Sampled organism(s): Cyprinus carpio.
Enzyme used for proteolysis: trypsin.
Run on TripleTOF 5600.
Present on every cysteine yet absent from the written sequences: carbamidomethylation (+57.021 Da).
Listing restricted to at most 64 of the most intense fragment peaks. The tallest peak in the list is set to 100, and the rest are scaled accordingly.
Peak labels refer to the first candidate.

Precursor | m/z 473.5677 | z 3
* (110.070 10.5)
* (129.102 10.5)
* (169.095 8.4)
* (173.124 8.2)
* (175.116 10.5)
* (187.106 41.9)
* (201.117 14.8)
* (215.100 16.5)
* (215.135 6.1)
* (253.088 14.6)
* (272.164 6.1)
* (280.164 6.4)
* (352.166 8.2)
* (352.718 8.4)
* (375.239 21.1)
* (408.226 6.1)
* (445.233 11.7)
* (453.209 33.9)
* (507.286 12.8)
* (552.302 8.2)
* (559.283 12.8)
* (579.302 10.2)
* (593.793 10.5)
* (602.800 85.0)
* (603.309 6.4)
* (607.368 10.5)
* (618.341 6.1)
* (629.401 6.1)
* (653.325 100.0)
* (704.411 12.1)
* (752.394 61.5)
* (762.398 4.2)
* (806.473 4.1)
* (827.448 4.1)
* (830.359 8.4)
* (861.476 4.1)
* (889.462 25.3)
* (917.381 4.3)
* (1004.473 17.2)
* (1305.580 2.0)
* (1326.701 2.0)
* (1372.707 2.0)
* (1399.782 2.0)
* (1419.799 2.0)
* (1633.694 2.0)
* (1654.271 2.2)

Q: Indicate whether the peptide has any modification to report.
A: No, there is none to report.

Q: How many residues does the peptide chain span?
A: Residue count: 12.

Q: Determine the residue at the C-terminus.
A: Arginine, i.e. R.

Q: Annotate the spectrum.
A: {"y5": 653.325, "y10^2": 602.800, "y6": 752.394, "a2": 187.106, "internal SLDH": 453.209, "y7": 889.462, "y3": 375.239, "y8": 1004.473, "b2": 215.100, "y9^2": 559.283, "y7^2": 445.233, "immonium H": 110.070, "y1": 175.116, "y10-18^2": 593.793}

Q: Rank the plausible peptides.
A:
1. DVSLDHVYDSLR (confident)

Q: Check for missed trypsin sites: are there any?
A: None.

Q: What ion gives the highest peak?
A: The ion y5 gives the peak at m/z 653.325; it corresponds to the last 5 residues (YDSLR), charge 1+.

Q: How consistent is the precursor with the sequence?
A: m/z calculated: 473.5685. Resulting error: -1.8 ppm.